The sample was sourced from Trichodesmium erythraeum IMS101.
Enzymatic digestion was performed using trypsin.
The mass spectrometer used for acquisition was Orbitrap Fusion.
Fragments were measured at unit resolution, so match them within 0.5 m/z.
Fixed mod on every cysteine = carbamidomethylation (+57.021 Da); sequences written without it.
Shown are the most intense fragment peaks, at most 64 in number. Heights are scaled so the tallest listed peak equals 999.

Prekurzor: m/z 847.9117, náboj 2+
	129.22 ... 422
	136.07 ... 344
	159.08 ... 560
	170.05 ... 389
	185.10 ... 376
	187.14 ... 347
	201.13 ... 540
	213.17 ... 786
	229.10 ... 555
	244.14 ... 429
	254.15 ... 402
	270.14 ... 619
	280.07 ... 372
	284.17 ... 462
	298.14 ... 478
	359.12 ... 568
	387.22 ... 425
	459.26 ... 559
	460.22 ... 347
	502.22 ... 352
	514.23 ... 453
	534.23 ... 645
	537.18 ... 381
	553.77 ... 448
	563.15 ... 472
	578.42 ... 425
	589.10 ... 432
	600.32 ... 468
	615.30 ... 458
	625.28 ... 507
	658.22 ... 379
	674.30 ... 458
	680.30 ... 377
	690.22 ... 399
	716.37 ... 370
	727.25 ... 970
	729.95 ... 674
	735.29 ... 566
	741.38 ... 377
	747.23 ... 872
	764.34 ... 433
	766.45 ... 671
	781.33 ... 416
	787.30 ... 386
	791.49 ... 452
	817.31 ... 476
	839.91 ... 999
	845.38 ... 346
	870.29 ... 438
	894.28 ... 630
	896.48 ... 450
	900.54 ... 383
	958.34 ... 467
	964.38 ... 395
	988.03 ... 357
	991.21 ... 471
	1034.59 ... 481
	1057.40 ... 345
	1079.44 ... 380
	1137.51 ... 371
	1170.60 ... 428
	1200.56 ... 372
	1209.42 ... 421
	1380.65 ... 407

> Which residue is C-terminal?
K = lysine.

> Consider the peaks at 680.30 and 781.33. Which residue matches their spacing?
Spacing 101.03 -> threonine (T), residue mass 101.05.

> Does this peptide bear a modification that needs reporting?
No, nothing to report.

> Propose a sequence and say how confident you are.
#1 WKDQGWITEQFEK | 99%

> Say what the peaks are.
298.14 = b_2-NH3 | 615.30 = b_5 | 680.30 = y_5 | 781.33 = y_6 | 894.28 = y_7 | 1137.51 = y_9 | 1380.65 = y_11